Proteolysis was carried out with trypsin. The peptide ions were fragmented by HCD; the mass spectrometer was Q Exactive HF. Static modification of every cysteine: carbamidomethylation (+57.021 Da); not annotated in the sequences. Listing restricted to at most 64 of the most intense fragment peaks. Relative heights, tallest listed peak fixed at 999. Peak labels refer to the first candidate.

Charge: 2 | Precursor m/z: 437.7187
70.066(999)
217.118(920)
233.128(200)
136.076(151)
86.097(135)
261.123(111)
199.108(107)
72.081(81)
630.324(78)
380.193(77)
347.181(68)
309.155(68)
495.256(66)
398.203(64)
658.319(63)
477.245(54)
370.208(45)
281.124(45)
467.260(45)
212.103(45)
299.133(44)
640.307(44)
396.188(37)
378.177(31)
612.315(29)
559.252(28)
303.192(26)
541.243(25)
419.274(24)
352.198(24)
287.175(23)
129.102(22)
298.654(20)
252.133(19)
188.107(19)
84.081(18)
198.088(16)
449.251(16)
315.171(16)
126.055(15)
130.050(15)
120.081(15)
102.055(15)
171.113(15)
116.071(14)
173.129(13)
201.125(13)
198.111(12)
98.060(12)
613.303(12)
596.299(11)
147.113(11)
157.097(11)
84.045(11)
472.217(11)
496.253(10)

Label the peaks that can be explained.
imm P (70.066) | imm V (72.081) | y1-H2O (102.055) | imm Y (136.076) | y2-H2O (199.108) | internal PGG (212.103) | y2 (217.118) | a2 (233.128) | internal PPG (252.133) | b2 (261.123) | internal PGGS (299.133) | internal PPGG (309.155) | internal PPGGS (396.188) | internal PGGSV (398.203) | b5 (472.217) | internal PPGGSV (495.256) | b6-H2O (541.243) | b6 (559.252) | y7-H2O (596.299) | a7 (630.324) | b7-H2O (640.307) | b7 (658.319)

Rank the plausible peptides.
1. YPPGGSVPT, probability 95%

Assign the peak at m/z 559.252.
The signal at m/z 559.252 is annotated b6: the first 6 residues (YPPGGS), charge 1+.

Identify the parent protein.
Mucin-2 (Muc2, Q80Z19), residues 1194 to 1202.

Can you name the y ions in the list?
y2.